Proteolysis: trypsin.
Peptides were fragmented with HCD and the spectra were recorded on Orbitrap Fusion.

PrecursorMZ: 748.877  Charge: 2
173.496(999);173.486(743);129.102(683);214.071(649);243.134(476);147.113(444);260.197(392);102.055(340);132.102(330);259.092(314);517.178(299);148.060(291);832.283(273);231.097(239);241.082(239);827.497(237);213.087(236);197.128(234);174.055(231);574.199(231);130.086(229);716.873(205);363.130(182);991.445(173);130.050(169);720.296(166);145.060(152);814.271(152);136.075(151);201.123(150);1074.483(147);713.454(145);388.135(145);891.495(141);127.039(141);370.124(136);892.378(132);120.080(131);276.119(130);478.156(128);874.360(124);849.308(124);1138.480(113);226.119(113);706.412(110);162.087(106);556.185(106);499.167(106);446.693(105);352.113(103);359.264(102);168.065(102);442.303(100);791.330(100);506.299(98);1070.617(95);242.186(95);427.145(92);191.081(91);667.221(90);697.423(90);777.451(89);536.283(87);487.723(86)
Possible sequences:
* SGW[+31.9898]DKNATVM[+15.9949]VLK (fairly confident)
Modified residues: dioxidation on W3 and oxidation on M10
Molecular formula: C64H105N17O22S
Observed mass: 1495.739 Da
Ion assignments:
ion	m/z
y1-H2O	129.102
y1	147.113
y2	260.197
y8-CH4SO	827.497
y1-NH3	130.086
prec-CH4SO++	716.873
b3	363.130
b9	991.445
b6	720.296
b2	145.060
b10-CH4SO	1074.483
y7-CH4SO	713.454
y8	891.495
b8	892.378
b4	478.156
b8-H2O	874.360
b10	1138.480
y6	706.412
b8++	446.693
y3	359.264
y4-CH4SO	442.303
b7	791.330
y4	506.299
y10-CH4SO	1070.617
y2-H2O	242.186
y7	777.451